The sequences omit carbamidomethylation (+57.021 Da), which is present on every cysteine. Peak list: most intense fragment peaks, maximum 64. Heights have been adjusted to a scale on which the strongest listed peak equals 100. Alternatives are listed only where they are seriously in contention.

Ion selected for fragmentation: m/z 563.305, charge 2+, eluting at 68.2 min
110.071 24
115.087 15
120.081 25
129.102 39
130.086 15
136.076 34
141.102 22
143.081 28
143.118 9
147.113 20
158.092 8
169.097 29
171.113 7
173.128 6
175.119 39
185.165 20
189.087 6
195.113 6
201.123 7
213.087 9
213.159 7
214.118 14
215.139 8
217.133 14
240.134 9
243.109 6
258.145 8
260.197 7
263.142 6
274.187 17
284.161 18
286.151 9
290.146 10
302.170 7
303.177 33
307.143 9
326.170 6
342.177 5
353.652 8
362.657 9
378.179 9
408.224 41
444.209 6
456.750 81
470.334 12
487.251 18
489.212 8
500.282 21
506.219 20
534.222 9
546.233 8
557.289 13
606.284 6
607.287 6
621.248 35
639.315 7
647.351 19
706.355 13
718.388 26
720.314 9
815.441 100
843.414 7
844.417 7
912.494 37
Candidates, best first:
* AAAPPAFPEVR - almost certain, 99%
Modifications: none | Chemical formula: C52H80N14O14 | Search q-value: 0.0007 | Organism: Bos taurus | Cleavage: one end was not made by the enzyme | Order taken from the database: P8-E9
Marked peaks:
115.087  a_2
120.081  F immonium
141.102  AP-CO internal
143.081  b_2
158.092  y_1-NH3
169.097  AP internal
175.119  y_1
195.113  PP internal
214.118  b_3
240.134  AAP internal
274.187  y_2
326.170  PEV internal
408.224  b_5
456.750  y_8^2+
500.282  y_4
639.315  PPAFPE internal
647.351  y_5
718.388  y_6
815.441  y_7
912.494  y_8

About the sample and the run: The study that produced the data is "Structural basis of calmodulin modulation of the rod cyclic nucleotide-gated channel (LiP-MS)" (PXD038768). Source organism: Bos taurus. Limited proteolysis coupled to mass spectrometry (LiP-MS) was used to map structural changes in the rod cyclic nucleotide-gated channel when it binds calmodulin, directly in native bovine rod outer segment membranes. Membrane suspensions were incubated with increasing amounts of calmodulin (0-3 ug) and briefly digested with proteinase K (LiP), or mock-treated with water as trypsin-only controls, in quadruplicates. Rod outer segments in LiP buffer, calmodulin titration, 5 min proteinase K or water, boiled, deoxycholate, TCEP/iodoacetamide, trypsin/Lys-C, C18 cleanup; Easy-nLC 1200 C18 120 min gradient, Orbitrap Exploris 480, 41-window DIA; pooled DDA for library. Experimental condition: material: rod outer segment membranes. Cleaved with trypsin. Spectra were acquired by HCD fragmentation; the instrument was Orbitrap Exploris 480.